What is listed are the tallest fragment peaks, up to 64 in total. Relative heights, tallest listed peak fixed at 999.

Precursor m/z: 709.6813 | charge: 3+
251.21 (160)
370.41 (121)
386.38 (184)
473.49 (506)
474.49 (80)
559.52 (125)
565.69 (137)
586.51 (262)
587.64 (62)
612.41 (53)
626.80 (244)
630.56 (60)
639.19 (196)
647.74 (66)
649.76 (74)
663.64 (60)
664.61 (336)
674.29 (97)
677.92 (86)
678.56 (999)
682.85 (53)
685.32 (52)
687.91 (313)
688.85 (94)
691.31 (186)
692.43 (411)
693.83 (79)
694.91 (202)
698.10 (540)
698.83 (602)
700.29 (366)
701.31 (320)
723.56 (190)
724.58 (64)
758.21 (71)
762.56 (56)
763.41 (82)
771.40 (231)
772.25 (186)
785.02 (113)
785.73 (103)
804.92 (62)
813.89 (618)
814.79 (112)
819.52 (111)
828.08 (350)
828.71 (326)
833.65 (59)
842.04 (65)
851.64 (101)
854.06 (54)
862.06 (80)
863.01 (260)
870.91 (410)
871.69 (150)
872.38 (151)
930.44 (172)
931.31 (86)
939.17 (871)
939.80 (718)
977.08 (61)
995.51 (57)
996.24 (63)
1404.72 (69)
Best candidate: HLH(+57.02)NPSSGQNFQHLSPNR (0.65)
Assigned peaks: 939.17 = y16(2+), 473.49 = y4, 828.08 = b14(2+), 586.51 = y5, 771.40 = b13(2+), 639.19 = b11(2+), 723.56 = y6, 386.38 = y3, 251.21 = b2, 565.69 = b10(2+), 559.52 = b4, 785.02 = y14(2+), 851.64 = y7, 474.49 = y4+i, 649.76 = y11(2+), 1404.72 = b12, 842.04 = y15(2+), 724.58 = y6+i, 587.64 = y5+i, 977.08 = b17(2+), 995.51 = y17(2+), 762.56 = b13-H2O(2+)

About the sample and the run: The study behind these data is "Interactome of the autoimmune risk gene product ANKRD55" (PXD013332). Species: Homo sapiens. Recorded for this sample: strain: HEK293; material: cells; genotype: overexpression of FLAG-ANKRD55 isoform 001; extract: nuclear extract, FLAG immunoprecipitate; method: nanoLC-MS/MS, LTQ Orbitrap XL, DDA CID. Protein digestion was performed with trypsin. For these spectra the fragmentation method was CID. MS2 resolution: low (0.5 m/z tolerance).